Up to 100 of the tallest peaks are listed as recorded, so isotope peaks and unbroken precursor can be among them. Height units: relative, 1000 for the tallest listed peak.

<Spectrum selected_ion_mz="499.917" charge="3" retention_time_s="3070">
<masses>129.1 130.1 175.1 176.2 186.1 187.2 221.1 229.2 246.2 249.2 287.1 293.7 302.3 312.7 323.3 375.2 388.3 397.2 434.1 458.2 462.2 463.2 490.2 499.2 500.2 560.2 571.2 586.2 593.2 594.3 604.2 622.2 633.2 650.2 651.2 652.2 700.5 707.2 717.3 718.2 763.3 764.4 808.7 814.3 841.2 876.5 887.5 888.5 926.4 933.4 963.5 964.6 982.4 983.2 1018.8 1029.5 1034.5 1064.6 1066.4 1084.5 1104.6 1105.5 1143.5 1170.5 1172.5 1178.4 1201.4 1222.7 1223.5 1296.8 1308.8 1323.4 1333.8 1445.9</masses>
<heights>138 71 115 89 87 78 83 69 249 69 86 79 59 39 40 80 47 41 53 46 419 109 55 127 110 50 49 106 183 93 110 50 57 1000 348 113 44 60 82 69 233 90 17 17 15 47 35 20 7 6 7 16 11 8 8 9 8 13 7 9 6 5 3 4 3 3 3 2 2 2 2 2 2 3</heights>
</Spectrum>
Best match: FTGQTSLLGMSEAR
Chance of being right: 99%
Lower-ranked matches: none in contention
Mods: none
Elemental formula: C63H104N18O22S
Calculated monoisotopic mass: 1496.7293 Da
Matched intensity: 66%
Bond coverage: 11 of 13
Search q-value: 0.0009
Stretches of unproven order: F1-T2, G3-Q4
Fragment matches: 175.1 y1 | 246.2 y2 | 375.2 y3 | 462.2 y4 | 593.2 y5 | 650.2 y6 | 763.3 y7 | 876.5 y8 | 963.5 y9 | 249.2 b2 | 434.1 b4 | 622.2 b6 | 229.2 y2-NH3 | 633.2 y6-NH3 | 604.2 b6-H2O | 717.3 b7-H2O | 887.5 b9-H2O | 221.1 a2 | 463.2 y4 13C | 594.3 y5 13C | 651.2 y6 13C | 764.4 y7 13C | 888.5 b9-H2O 13C

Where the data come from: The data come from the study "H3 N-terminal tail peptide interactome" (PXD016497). This sample is of Xenopus laevis origin. The sample: material: egg extract; extract: biotinylated H3.3 N-terminal tail peptide pull-down, streptavidin beads. The protein sample was treated with trypsin for digestion. Spectra from Orbitrap Fusion, fragmentation method HCD. Fragment masses are of low resolution, good to about 0.5 m/z.